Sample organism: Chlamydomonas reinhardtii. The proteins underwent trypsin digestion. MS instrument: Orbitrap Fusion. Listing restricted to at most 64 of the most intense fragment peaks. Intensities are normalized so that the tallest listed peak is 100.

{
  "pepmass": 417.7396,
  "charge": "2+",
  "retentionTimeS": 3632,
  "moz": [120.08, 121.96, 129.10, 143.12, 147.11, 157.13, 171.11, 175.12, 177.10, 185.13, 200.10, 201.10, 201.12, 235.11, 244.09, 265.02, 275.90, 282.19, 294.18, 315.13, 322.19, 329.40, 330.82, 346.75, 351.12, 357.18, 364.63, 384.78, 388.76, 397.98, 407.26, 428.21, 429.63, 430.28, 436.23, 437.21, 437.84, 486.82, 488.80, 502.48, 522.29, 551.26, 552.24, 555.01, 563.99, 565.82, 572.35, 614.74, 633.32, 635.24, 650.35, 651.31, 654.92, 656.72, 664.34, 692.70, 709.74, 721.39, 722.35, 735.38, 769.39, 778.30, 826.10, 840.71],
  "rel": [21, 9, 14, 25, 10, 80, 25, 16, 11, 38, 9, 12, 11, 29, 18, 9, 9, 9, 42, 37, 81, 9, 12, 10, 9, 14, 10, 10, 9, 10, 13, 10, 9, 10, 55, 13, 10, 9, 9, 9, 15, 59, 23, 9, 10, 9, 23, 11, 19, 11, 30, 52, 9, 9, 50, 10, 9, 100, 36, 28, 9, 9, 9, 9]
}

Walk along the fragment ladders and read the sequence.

The 2+ precursor ion, m/z 417.7396, has neutral mass 833.465 Da.

Start at 19.018 (water plus a proton) and follow the y series from the C-terminus:
y1 147.11: +128.09 = K
y2 294.18: +147.07 = F
y3 407.26: +113.08 = L/I
y4 522.29: +115.03 = D
y5 650.35: +128.06 = Q
y6 721.39: +71.04 = A
Intact peptide (MH+) less the final y ion: 113.08 = L/I

b-ion ladder, read starting at the N-terminus, from a single proton (1.007):
b2 185.13: +184.12 = a gap, perhaps A + L/I
b4 428.21: +243.08 = a gap, perhaps D + Q, or E + N
Gap between the last b ion and the whole peptide (MH+, less water): 388.25 = an unresolved gap

The peptide in the match is IAQDIFK, at 833.465 Da by calculation. Telling L from I takes more than these masses.

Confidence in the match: 99%
Matched peaks: y6 at 721.39, a2 at 157.13, y2 at 294.18, b2 at 185.13, int(AQD) at 315.13, y5 at 650.35, imm F at 120.08, y5-NH3 at 633.32, y4 at 522.29, y1-H2O at 129.10, int(QDI) at 357.18, y3 at 407.26, b4 at 428.21, y1 at 147.11